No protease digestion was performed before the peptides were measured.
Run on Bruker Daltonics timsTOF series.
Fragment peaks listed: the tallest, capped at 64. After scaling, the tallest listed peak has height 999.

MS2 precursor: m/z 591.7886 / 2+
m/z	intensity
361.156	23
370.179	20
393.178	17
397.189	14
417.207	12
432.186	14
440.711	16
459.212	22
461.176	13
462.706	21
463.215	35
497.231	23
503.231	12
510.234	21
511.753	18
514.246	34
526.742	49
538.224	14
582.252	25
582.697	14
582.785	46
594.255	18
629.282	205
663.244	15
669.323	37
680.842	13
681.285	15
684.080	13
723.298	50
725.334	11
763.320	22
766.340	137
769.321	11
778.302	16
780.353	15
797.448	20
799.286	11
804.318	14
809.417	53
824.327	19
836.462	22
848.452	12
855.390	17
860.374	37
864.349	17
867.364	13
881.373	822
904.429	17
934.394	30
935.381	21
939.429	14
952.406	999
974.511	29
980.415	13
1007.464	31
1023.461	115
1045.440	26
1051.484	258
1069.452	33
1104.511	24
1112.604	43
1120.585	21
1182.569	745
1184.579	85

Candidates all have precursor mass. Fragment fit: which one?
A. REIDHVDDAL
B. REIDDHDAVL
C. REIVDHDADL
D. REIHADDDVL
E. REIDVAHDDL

It's B: REIDDHDAVL. The number of matched b and y ions is 4 for A, 7 for B, 1 for C, 2 for D and 3 for E.

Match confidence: 99%
Identified fragments: {"432.19": "b7-H2O²⁺", "497.23": "b4-NH3", "514.25": "b4", "582.79": "prec-H2O²⁺", "629.28": "b5", "669.32": "y6", "766.34": "b6", "864.35": "b7-NH3", "881.37": "b7", "934.39": "b8-H2O", "935.38": "b8-NH3", "952.41": "b8", "1051.48": "b9", "1182.57": "prec"}